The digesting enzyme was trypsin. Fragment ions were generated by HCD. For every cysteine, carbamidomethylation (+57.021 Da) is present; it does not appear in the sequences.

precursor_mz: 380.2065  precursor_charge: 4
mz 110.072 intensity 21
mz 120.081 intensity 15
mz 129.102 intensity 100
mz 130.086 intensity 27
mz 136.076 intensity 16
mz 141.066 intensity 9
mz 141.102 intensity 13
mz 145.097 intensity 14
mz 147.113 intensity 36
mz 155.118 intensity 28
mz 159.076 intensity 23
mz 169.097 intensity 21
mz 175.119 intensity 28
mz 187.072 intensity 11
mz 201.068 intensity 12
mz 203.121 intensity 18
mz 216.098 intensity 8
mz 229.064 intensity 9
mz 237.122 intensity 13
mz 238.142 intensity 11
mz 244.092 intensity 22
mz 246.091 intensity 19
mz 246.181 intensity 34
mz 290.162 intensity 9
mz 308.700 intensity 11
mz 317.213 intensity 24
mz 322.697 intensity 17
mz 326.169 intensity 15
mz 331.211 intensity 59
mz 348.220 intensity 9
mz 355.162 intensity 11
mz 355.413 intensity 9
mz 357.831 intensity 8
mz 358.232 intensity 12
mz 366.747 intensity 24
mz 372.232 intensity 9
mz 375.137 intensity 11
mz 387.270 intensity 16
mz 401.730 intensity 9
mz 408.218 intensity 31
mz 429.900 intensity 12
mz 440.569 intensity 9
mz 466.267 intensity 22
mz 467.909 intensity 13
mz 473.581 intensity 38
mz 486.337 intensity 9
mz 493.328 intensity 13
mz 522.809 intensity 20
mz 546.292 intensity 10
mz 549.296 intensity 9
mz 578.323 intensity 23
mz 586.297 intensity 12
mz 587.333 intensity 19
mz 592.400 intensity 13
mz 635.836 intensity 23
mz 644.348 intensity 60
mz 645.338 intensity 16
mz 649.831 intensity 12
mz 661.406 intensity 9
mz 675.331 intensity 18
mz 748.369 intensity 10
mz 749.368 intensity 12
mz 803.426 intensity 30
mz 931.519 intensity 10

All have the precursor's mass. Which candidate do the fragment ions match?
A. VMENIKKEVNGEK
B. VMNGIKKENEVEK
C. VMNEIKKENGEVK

Best fit: C

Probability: 99%
Fragment assignments: 129.102 -> y1-H2O, 130.086 -> y1-NH3, 147.113 -> y1, 203.121 -> a2, 246.181 -> y2, 429.900 -> y11^3, 466.267 -> y8^2, 473.581 -> y12^3, 522.809 -> y9^2, 546.292 -> y5, 578.323 -> y10-H2O^2, 587.333 -> y10^2, 635.836 -> y11-NH3^2, 644.348 -> y11^2, 675.331 -> y6, 803.426 -> y7, 931.519 -> y8